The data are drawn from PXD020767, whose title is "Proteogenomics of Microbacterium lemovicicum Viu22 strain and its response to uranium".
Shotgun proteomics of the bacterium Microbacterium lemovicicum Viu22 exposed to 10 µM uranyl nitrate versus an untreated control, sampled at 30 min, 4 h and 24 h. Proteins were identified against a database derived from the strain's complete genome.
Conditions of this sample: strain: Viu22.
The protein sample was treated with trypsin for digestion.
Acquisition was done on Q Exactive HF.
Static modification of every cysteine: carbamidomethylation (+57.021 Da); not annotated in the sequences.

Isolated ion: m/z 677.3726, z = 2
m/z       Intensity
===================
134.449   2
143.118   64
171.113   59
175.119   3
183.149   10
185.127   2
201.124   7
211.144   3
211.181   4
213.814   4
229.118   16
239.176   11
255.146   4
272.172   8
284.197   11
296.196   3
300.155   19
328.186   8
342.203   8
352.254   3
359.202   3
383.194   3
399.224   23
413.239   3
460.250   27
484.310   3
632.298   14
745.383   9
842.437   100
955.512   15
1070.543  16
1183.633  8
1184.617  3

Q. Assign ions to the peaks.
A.
y1 +R: 175.119
y2 +P: 272.172
y3 +S: 359.202
y4 +T: 460.250
y6 +GD: 632.298
y7 +L: 745.383
y8 +P: 842.437
y9 +L: 955.512
y10 +D: 1070.543
y11 +L: 1183.633
b2 +AV: 171.113
b3 +L: 284.197
b4 +D: 399.224
y2-NH3: 255.146
a2: 143.118
internal LP-CO: 183.149
internal LD-CO: 201.124
internal LP: 211.144
internal LD: 229.118
internal VLD: 328.186
internal LDL: 342.203
internal PLGD: 383.194

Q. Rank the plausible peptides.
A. AVLDLPLGDTSPR
Confidence: very strong